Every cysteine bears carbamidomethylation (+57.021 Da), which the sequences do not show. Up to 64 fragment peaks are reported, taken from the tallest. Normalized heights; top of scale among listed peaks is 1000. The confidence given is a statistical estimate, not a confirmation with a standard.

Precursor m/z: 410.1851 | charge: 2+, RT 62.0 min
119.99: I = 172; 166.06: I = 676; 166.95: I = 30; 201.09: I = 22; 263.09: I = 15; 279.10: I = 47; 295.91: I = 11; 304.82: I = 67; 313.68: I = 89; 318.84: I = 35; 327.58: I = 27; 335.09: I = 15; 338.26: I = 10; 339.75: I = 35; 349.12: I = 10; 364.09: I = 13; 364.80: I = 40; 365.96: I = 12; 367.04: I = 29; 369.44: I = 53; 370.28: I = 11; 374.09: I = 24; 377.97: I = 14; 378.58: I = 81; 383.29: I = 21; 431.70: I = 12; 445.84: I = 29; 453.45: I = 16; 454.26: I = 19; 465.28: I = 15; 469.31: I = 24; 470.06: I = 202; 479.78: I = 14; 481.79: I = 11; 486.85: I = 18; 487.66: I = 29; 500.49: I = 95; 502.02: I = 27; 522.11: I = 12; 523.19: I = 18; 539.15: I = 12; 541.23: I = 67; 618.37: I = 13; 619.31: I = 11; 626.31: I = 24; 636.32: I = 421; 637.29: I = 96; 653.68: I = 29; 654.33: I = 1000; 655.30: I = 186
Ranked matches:
  DNHSSIF: 0.85
  NDHSSIF: 0.15
The evidence is split between these peptides.
Modified residues: none
Monoisotopic mass: 818.3559 Da
Mass error: -0.3 ppm
Share of listed intensity explained: 66%
Cleavages seen: 3 of 6
Neutral mass: 818.356 Da
Order not fixed by the main ion series: D1-H3
Fragment annotation for the first candidate: 654.33 b6, 166.06 y1, 636.32 b6-H2O, 655.30 b6 13C, 119.99 imm(F), 541.23 b5, 279.10 y2, 367.04 b3, 626.31 a6

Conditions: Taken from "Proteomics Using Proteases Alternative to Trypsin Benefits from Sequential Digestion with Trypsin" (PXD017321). The sample material stems from Schizosaccharomyces pombe OY26. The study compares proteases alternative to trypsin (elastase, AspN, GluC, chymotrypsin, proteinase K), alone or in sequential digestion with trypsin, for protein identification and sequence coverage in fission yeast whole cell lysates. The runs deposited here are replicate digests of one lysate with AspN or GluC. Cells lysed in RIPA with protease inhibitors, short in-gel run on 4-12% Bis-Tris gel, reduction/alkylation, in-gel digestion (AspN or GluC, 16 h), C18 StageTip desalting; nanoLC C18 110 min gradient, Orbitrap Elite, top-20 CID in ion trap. Sample details: strain: oy26; material: whole cell lysate; extract: in-gel digest with AspN. Digestion enzyme: Asp-N. Note that the data were acquired on LTQ Orbitrap Elite with CID fragmentation. MS2 resolution: low (0.5 m/z tolerance).